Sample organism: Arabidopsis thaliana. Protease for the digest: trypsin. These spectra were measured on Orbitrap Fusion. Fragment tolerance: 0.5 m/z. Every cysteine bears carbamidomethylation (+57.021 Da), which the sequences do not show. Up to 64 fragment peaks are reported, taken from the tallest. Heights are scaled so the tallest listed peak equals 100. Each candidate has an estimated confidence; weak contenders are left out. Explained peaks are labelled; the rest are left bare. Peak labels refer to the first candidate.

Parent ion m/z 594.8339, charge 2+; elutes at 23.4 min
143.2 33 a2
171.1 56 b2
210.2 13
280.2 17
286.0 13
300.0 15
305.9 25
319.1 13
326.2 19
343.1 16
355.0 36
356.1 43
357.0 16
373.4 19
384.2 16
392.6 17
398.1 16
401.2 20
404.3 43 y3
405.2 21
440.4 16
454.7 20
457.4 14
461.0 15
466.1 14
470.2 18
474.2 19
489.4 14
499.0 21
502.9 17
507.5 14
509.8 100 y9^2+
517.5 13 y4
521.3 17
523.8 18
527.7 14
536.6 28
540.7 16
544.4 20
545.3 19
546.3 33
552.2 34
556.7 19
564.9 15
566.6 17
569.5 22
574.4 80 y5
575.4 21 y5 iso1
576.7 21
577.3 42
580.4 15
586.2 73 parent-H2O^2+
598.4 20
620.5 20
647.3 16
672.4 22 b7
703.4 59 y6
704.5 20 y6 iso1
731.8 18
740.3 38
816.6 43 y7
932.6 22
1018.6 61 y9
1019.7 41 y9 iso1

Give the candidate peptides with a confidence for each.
{"VASDIEGITKR": 0.99}

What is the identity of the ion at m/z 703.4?
Ion y6 is the peak at m/z 703.4: the last 6 residues (EGITKR), charge 1+.